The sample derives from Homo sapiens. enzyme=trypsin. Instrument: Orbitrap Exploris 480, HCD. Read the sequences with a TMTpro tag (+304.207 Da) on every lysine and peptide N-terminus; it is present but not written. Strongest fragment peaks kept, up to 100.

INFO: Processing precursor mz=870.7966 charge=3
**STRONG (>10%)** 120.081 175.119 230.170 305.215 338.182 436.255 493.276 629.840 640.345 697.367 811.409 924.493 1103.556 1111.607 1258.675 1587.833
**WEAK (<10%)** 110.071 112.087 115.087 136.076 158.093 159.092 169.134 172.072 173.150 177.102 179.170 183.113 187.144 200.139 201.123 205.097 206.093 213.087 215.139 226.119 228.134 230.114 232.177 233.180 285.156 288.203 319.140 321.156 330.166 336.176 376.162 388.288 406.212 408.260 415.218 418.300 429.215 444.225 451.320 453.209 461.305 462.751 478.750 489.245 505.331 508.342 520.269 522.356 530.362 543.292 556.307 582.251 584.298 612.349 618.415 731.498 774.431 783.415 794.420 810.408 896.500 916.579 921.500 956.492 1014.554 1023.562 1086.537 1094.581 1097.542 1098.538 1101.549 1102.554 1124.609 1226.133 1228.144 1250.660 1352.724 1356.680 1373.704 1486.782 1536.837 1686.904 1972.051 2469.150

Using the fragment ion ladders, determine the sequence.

Neutral precursor mass: 2609.368 Da, from m/z 870.7966 at charge 3+.

Take water plus a proton (19.018) as the start and read the y series from the C-terminus:
y1 175.119: +156.101 = R
y2 338.182: +163.063 = Y
y3 453.209: +115.027 = D
y4 582.251: +129.042 = E
y5 1014.554: +432.303 = K(+304.21)
y6 1111.607: +97.053 = P
y7 1258.675: +147.068 = F
y8 1373.704: +115.029 = D
y9 1486.782: +113.078 = L/I
y10 1587.833: +101.051 = T
y11 1686.904: +99.071 = V
Gap between the last y ion and the whole peptide (MH+): 923.47 = an unresolved gap

Take a proton (1.007) as the start and read the b series from the N-terminus:
b1 436.255: +435.248 = M with the terminal +304.21
b2 493.276: +57.021 = G
b3 640.345: +147.069 = F
b4 697.367: +57.022 = G
b5 811.409: +114.042 = N
b6 924.493: +113.084 = L/I
b7 1023.562: +99.069 = V
b8 1124.609: +101.047 = T
b10 1352.724: +228.115 = possibly D + L/I, or E + V (order not shown)

It matches MGFGNLVTLDFPKEDYR, which is 2609.381 Da by calculation. Note that the steps do not separate L from I.

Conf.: 0.99
Fragment assignments: 112.087: immonium R-NH3 | 120.081: immonium F | 136.076: immonium Y | 158.093: y1-NH3 | 172.072: int(GN) | 175.119: y1 | 177.102: int(GF-CO) | 183.113: int(VT-H2O) | 187.144: int(TL-CO) | 200.139: int(NL-CO) | 201.123: int(VT) | 205.097: int(GF) | 215.139: int(TL) | 228.134: int(NL) | 285.156: int(GNL) | 305.215: cleaved tag | 319.140: int(FGN) | 321.156: y2-NH3 | 330.166: int(TLD) | 338.182: y2 | 376.162: int(GFGN) | 408.260: a1 | 436.255: b1 | 453.209: y3 | 493.276: b2 | 530.362: int(PK) | 556.307: y6^2 | 582.251: y4 | 612.349: a3 | 629.840: y7^2 | 640.345: b3 | 697.367: b4 | 774.431: int(PKED) | 783.415: a5 | 794.420: y10^2 | 811.409: b5 | 896.500: a6 | 924.493: b6 | 1014.554: y5 | 1023.562: b7 | 1094.581: y6-NH3 | 1111.607: y6 | 1124.609: b8 | 1258.675: y7 | 1352.724: b10 | 1356.680: y8-NH3 | 1373.704: y8 | 1486.782: y9 | 1587.833: y10 | 1686.904: y11